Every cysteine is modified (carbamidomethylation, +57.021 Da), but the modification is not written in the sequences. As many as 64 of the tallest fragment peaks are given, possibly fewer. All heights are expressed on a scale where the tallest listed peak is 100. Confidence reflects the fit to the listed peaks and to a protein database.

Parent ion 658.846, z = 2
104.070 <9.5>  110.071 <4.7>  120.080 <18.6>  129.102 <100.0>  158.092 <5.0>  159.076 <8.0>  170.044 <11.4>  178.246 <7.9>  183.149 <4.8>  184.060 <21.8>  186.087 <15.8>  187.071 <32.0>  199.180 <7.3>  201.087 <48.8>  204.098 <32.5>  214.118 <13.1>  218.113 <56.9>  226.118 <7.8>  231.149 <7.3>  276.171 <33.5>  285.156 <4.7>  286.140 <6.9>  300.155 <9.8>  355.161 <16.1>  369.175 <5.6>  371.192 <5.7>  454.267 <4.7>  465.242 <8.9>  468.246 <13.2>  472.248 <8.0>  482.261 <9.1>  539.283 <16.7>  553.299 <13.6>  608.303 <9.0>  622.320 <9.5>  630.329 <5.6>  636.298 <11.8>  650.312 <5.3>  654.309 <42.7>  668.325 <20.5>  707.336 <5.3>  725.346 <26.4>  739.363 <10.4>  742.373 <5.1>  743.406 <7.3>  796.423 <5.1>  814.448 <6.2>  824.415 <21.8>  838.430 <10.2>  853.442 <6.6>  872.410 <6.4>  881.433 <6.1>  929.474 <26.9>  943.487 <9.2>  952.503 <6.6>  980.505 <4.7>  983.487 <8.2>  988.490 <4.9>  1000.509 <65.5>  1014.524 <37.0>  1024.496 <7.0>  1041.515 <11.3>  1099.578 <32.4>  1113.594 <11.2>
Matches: unidentified
Neutral mass: 1315.677 Da

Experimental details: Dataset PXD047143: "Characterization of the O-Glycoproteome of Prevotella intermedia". Source organism: Prevotella intermedia ATCC 25611 = DSM 20706. Sample conditions: strain: ATCC 25611. The digestion used trypsin. The instrument used was Orbitrap Fusion Lumos.